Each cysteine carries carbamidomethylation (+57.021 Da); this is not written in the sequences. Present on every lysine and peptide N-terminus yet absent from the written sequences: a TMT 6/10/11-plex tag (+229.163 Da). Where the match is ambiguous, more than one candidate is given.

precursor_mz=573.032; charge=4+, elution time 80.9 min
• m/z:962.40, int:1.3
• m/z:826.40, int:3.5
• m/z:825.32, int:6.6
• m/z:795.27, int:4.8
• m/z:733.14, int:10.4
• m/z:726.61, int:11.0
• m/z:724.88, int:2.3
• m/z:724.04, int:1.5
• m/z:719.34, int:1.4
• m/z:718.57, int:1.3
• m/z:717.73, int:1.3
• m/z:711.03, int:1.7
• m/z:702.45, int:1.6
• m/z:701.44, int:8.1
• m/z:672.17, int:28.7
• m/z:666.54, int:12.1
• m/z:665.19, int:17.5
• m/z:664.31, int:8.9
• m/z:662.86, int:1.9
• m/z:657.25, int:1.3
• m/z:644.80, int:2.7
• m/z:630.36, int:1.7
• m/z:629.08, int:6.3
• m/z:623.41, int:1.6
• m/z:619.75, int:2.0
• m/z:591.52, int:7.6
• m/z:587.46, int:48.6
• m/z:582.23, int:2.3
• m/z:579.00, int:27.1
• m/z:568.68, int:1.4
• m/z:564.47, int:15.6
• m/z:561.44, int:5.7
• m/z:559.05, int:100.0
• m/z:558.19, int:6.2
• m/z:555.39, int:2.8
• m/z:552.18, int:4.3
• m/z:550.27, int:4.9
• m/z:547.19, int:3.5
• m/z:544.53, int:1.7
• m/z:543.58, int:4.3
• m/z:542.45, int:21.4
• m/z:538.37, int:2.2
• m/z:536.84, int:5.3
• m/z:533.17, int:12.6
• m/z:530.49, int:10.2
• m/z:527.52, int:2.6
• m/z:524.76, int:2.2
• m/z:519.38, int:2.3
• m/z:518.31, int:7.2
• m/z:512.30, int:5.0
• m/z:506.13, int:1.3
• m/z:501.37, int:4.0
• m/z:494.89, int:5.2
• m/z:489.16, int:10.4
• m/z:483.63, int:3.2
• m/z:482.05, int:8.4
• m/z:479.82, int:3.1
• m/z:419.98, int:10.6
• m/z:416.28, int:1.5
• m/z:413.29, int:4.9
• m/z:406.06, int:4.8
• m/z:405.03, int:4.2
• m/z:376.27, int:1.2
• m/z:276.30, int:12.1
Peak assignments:
y2: 276.30
y4: 518.31
y5: 665.19
y6: 825.32
y6^2: 413.29
y7^2: 482.05
y9^2: 587.46
y10^2: 644.80
y11^2: 726.61
b4: 701.44
b5^2: 419.98
b7^2: 559.05
b9^2: 664.31
b10^2: 733.14
b10^3: 489.16
b11^3: 542.45
b14^3: 672.17
y12^3 or y8-17^2: 530.49
y4 isotope: 519.38
b4 isotope: 702.45
y6 isotope: 826.40
Matches:
1) IWTAHYDPNHCFIETR (prob. 99%)
Mods: only the fixed ones; Chemical formula: C101[13C]4H150N27[15N]O28S; Monoisotopic mass: 2288.1000 Da; Protein's organism: Mus musculus

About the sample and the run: Sample from Mus musculus. Protease for the digest: trypsin. The technique used to fragment the peptides was CID. Expect fragment mass errors of up to 0.5 m/z.